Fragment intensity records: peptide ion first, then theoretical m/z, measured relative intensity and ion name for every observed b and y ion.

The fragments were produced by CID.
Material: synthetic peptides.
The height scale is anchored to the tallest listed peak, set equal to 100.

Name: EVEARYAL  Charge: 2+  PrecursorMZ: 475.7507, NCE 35
203.14 27 y2
229.12 27 b2
358.16 10 b3
361.70 33 y6++
366.20 100 y3
410.20 77 b7++
411.23 27 y7++
429.20 7 b4
522.30 57 y4
585.30 7 b5
593.34 60 y5
722.38 80 y6
748.36 10 b6
819.40 30 b7

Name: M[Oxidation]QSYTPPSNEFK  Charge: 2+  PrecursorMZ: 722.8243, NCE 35
276.10 9 b2
294.18 2 y2
363.13 5 b3
409.71 1 y7++
423.22 2 y3
526.20 5 b4
537.27 2 y4
624.30 1 y5
627.24 25 b5
818.40 100 y7
919.45 34 y8
1082.52 16 y9
1151.47 8 b10
1169.55 23 y10
1298.54 2 b11

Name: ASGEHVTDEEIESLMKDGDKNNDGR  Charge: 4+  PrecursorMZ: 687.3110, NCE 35
232.14 23 y2
288.13 1 y5++
345.14 1 b4
347.17 2 y3
352.18 12 y6++
399.17 2 b8++
409.69 1 y7++
438.20 44 y8++
454.89 6 y12+++
461.21 7 y4
463.70 4 b9++
482.20 6 b5
483.90 20 y13+++
495.72 5 y9++
526.91 12 y14+++
528.22 13 b10++
559.76 7 y10++
564.61 20 y15+++
575.25 27 y5
581.27 13 b6
584.76 6 b11++
586.27 2 b16+++
607.62 10 y16+++
624.62 1 b17+++
625.28 37 y11++
643.62 3 b18+++
649.28 4 b12++
650.63 13 y17+++
692.80 2 b13++
703.35 10 y6
722.66 15 y19+++
724.66 2 b20+++
725.34 74 y13++
749.34 2 b14++
755.68 19 y20+++
762.68 4 b21+++
789.86 100 y14++
797.34 18 b8
800.69 2 b22+++
801.37 25 y21+++
814.86 4 b15++
818.38 2 y7
839.03 80 b23+++
844.38 3 y22+++
846.40 36 y15++
858.04 5 b24+++
863.39 16 y23+++
875.40 11 y8
878.91 3 b16++
892.40 12 y24+++
910.93 6 y16++
926.39 13 b9
936.42 48 b17++
964.93 2 b18++
990.42 6 y9
1022.44 12 b19++
1032.96 4 y18++
1055.43 48 b10
1083.48 8 y19++
1086.49 7 b20++
1118.52 2 y10
1133.02 2 y20++
1168.51 9 b11
1297.55 4 b12
1384.59 1 b13

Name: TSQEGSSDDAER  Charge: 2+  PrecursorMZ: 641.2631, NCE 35
304.16 6 y2
317.15 7 b3
375.20 11 y3
446.19 41 b4
490.23 15 y4
503.21 6 b5
547.22 46 y10++
590.24 22 b6
605.25 50 y5
677.27 6 b7
692.28 39 y6
779.32 35 y7
792.30 9 b8
836.34 100 y8
907.33 9 b9
965.38 46 y9
1093.44 6 y10
1107.41 4 b11

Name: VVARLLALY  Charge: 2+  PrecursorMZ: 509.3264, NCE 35
182.08 37 y1
199.14 7 b2
295.17 33 y2
362.25 8 b7++
366.20 35 y3
418.79 50 b8++
426.28 4 b4
479.29 3 y4
539.37 5 b5
592.37 2 y5
652.45 80 b6
723.49 54 b7
748.47 2 y6
819.51 25 y7
836.57 100 b8

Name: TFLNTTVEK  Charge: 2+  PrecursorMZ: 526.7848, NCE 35
249.12 30 b2
276.16 2 y2
362.21 7 b3
375.22 3 y3
402.73 2 y7++
476.27 12 y4
577.32 8 y5
691.36 30 y6
804.45 100 y7
906.46 1 b8
951.51 1 y8

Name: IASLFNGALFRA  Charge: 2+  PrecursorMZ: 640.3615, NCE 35
185.13 5 b2
246.16 23 y2
272.16 19 b3
374.71 5 y7++
385.24 19 b4
393.22 60 y3
448.24 35 y8++
504.78 33 y9++
506.31 70 y4
532.31 40 b5
548.30 65 y10++
577.35 37 y5
583.82 95 y11++
595.84 56 b11++
634.37 42 y6
703.38 5 b7
748.41 70 y7
774.41 12 b8
887.50 14 b9
895.48 100 y8
1008.56 16 y9
1034.57 12 b10
1095.59 40 y10
1166.63 26 y11

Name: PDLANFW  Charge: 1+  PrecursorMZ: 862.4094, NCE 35
326.17 5 b3
352.17 5 y2
397.21 7 b4
466.21 28 y3
511.25 21 b5
537.25 5 y4
650.33 7 y5
658.32 100 b6

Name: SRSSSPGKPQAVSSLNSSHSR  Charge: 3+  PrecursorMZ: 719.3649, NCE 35
243.62 2 y4++
244.14 4 b2
262.15 3 y2
331.17 4 b3
394.21 3 b8++
399.21 4 y3
400.70 2 y7++
418.20 5 b4
442.73 3 b9++
444.22 2 y8++
486.24 8 y4
505.24 37 b5
506.76 7 b10++
537.27 3 y10++
542.28 9 b11++
572.79 3 y11++
573.27 15 y5
591.81 16 b12++
602.29 4 b6
635.33 12 b13++
636.82 3 y12++
659.31 24 b7
678.85 30 b14++
685.34 100 y13++
687.32 65 y6
735.39 5 b15++
749.39 4 y14++
777.90 4 y15++
787.41 100 b8
792.41 7 b16++
800.40 14 y7
826.43 9 y16++
835.93 18 b17++
869.95 4 y17++
879.44 2 b18++
884.46 2 b9
887.43 28 y8
913.46 4 y18++
947.97 4 b19++
956.98 12 y19++
974.47 78 y9
991.49 4 b20++
1012.52 3 b10
1073.53 30 y10
1083.55 2 b11
1144.57 23 y11
1269.65 1 b13
1272.63 4 y12
1369.68 9 y13